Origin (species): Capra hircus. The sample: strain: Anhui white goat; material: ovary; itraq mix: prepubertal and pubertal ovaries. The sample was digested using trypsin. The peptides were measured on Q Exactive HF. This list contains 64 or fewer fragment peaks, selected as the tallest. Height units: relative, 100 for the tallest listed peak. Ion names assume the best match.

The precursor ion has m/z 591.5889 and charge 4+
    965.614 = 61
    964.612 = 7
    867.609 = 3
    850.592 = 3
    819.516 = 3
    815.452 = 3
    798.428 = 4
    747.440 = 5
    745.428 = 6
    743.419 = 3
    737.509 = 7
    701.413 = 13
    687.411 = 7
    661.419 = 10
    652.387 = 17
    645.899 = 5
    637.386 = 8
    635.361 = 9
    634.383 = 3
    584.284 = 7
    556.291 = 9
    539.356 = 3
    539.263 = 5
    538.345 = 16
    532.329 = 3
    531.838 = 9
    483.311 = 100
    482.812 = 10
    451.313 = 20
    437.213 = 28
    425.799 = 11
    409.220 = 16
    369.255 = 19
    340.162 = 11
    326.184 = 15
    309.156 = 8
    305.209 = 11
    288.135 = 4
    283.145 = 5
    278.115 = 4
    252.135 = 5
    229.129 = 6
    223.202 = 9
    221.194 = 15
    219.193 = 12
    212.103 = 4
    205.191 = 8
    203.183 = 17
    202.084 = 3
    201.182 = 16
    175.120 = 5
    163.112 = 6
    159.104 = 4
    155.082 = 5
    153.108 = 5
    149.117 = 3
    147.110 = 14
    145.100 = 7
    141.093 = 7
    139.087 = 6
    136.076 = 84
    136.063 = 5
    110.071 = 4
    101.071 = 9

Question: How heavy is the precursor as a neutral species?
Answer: Evaluating 4 × (m/z − 1.00728) gives 2362.326 Da.

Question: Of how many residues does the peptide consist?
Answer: A total of 13 residues.

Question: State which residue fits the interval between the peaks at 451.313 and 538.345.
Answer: The distance between the peaks is 87.032, which fits the residue mass of serine (S), 87.032.

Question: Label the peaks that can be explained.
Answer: imm. Q 101.07, imm. Y 136.08, internal-PG 155.08, internal-PGG 212.10, tag ion 305.21, internal-PGGQ 340.16, b1++ 369.26, b2++ 425.80, internal-PPGGQ 437.21, y1 451.31, b3++ 483.31, b4++ 531.84, y2 538.35, y3-H2O 634.38, y3-NH3 635.36, b7++ 637.39, y3 652.39, b8++ 701.41, b1 737.51, y4-NH3 798.43, y4 815.45, b2 850.59, b3 965.61

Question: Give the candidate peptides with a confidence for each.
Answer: [+304.2054]-K[+304.2054]LDPPGGQFYNSK[+304.2054] [confident, 99%]

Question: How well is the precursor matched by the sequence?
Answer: Compared with the calculated m/z (591.5926), the error amounts to -6.3 ppm.

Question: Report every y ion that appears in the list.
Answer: y1, y2, y3 and y4.